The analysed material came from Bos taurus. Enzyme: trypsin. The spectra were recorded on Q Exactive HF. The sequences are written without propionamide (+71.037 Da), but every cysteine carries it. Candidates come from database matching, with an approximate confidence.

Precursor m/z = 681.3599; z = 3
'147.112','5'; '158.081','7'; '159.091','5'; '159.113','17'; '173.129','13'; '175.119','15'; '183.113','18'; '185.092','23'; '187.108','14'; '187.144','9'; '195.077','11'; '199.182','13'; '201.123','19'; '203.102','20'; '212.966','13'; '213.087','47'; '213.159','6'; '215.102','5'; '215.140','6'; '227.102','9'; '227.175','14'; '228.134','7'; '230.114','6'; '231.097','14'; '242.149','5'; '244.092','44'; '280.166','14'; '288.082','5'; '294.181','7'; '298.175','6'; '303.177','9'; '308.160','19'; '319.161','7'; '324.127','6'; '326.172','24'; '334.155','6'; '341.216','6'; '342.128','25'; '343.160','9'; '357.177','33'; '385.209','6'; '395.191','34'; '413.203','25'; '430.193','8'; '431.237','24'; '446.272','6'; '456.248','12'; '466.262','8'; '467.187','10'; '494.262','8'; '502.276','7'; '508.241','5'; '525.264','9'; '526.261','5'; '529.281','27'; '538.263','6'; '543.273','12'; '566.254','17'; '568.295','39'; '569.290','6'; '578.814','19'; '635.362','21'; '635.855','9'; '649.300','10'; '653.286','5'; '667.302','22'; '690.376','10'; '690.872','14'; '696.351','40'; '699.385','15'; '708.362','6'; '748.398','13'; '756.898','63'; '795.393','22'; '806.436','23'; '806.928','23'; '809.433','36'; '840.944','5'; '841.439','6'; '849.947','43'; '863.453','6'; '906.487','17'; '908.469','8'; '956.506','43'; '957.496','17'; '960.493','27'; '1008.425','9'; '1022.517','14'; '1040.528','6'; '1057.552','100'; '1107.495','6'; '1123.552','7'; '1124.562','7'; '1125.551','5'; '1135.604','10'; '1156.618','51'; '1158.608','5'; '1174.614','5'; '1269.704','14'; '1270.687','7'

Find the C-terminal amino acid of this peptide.
R = arginine.

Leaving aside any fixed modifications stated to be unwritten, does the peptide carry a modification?
Modifications to report: none.

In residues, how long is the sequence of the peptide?
The peptide is 17 residues long.

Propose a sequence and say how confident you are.
ETLSVDQLVTFLQHQQR
Reliability: 0.99

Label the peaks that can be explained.
y1 (175.119); y2 (303.177); y3 (431.237); y4 (568.295); y5 (696.351); y6 (809.433); y7 (956.506); y8 (1057.552); y8^2 (529.281); y9 (1156.618); y9^2 (578.814); y10 (1269.704); y10^2 (635.362); y11^2 (699.385); y12^2 (756.898); y14^2 (849.947); y15^2 (906.487); b2 (231.097); y8-NH3 (1040.528); y11-H2O^2 (690.376); y11-NH3^2 (690.872); y14-H2O^2 (840.944); y14-NH3^2 (841.439); b2-H2O (213.087); b3-H2O (326.172); b4-H2O (413.203); a2 (203.102); int. SV-CO (159.113); int. LS-CO (173.129); int. LS-H2O (183.113); int. SV (187.108); int. TL-CO (187.144); int. LS (201.123); int. LV (213.159); int. VD (215.102); int. TL (215.140); int. QL (242.149); int. DQ (244.092); int. QLV (341.216); int. VDQ (343.160); int. DQL (357.177); int. SVDQ (430.193); int. VDQL (456.248)

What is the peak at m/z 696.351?
m/z 696.351, ion y5, the last 5 residues (QHQQR), charge 1+.